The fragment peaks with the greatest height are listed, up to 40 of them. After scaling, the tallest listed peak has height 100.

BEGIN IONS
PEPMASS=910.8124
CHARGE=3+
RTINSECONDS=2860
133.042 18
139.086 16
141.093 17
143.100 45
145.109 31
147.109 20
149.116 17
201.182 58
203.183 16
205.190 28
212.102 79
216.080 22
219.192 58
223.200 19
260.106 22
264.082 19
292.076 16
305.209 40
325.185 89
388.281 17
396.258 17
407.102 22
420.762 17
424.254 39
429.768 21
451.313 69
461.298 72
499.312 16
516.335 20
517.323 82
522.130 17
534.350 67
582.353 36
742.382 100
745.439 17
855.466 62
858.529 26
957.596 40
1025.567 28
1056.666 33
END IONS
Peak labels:
- 451.313: y1 +K[iTRAQ8plex]
- 582.353: y2 +M
- 742.382: y3 +C[Carbamidomethyl]
- 855.466: y4 +I
- 1025.567: y6 +GL
- 534.350: b2 +TK[iTRAQ8plex]
- 745.439: b4 +PN
- 858.529: b5 +L
- 429.768: b5²⁺
- 957.596: b6 +V
- 1056.666: b7 +V
- 516.335: b2-H2O
- 517.323: b2-NH3
- 420.762: b5-H2O²⁺
- 212.102: int(PN)
- 260.106: int(VC[Carbamidomethyl])
- 264.082: int(C[Carbamidomethyl]M-CO)
- 292.076: int(C[Carbamidomethyl]M)
- 325.185: int(PNL)
- 407.102: int(C[Carbamidomethyl]MD)
- 424.254: int(PNLV)
- 522.130: int(C[Carbamidomethyl]MDD)
- 133.042: imm. C(cam)
- 305.209: cleaved tag
Peptide: TK[iTRAQ8plex]PNLVVC[Carbamidomethyl]MDDQGLIC[Carbamidomethyl]MK[iTRAQ8plex]
Posterior probability: 0.99
Monoisotopic mass: 2729.4198 Da | Backbone bonds with an ion: 10 of 17 | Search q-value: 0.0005 | Source protein: Fatty acid-binding protein adipocyte-type (A0A7M3THG9) | Protein positions: 37-54 | Observed mass: 2729.415 Da

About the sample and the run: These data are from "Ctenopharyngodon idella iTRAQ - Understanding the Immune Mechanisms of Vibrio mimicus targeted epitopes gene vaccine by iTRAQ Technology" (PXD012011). The sample was obtained from Ctenopharyngodon idella. Proteins were subjected to digestion with trypsin. The measurements were made on Q Exactive.